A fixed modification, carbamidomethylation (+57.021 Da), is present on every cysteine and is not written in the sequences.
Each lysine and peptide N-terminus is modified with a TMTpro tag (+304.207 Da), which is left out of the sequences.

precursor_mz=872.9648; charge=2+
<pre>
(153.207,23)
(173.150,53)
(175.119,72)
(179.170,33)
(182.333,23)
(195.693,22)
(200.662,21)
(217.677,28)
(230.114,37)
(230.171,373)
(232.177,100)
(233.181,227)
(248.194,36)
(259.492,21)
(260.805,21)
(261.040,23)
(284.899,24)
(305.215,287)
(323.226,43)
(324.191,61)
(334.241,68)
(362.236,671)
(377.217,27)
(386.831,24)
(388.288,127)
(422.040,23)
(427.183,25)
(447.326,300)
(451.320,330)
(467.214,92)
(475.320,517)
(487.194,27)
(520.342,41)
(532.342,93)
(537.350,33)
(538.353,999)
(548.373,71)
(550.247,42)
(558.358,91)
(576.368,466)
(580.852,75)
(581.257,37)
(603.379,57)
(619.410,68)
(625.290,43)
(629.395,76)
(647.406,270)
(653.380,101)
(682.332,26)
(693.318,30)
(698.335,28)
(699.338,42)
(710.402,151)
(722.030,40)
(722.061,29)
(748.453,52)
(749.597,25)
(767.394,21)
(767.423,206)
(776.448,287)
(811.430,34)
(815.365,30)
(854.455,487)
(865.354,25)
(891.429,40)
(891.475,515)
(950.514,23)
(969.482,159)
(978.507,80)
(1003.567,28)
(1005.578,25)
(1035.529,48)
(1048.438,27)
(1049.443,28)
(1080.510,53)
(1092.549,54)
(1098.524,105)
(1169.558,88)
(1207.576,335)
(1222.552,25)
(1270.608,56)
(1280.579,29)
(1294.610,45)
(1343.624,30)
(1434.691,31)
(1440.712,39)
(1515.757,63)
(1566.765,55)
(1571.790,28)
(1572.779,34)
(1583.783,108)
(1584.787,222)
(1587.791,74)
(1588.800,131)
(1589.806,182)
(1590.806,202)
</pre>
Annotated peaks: 451.320 (y1 +K), 538.353 (y2 +S), 653.380 (y3 +D), 710.402 (y4 +G), 767.423 (y5 +G), 854.455 (y6 +S), 969.482 (y7 +D), 1098.524 (y8 +E), 1169.558 (y9 +A), 1270.608 (y10 +T), 362.236 (b1 +G), 475.320 (b2 +L), 576.368 (b3 +T), 647.406 (b4 +A), 776.448 (b5 +E), 891.475 (b6 +D), 978.507 (b7 +S), 1035.529 (b8 +G), 1092.549 (b9 +G), 1207.576 (b10 +D), 1294.610 (b11 +S), 520.342 (y2-H2O), 1080.510 (y8-H2O), 558.358 (b3-H2O), 629.395 (b4-H2O), 334.241 (a1), 447.326 (a2), 548.373 (a3), 619.410 (a4), 748.453 (a5), 950.514 (a7), 305.215 (cleaved tag)
Peptide: GLTAEDSGGDSK
Reliability: firm
Other contenders: none close
Mods: only the fixed ones | Error: +0.8 ppm | Matched intensity: 66% | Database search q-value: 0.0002 | Observed mass: 1743.915 Da | Residues the ladder does not order: none

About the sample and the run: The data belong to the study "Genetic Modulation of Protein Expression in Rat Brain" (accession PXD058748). Sampled organism(s): Rattus norvegicus. Recorded for this sample: material: whole brain. The protein sample was treated with trypsin for digestion. Acquisition: HCD on Orbitrap Fusion.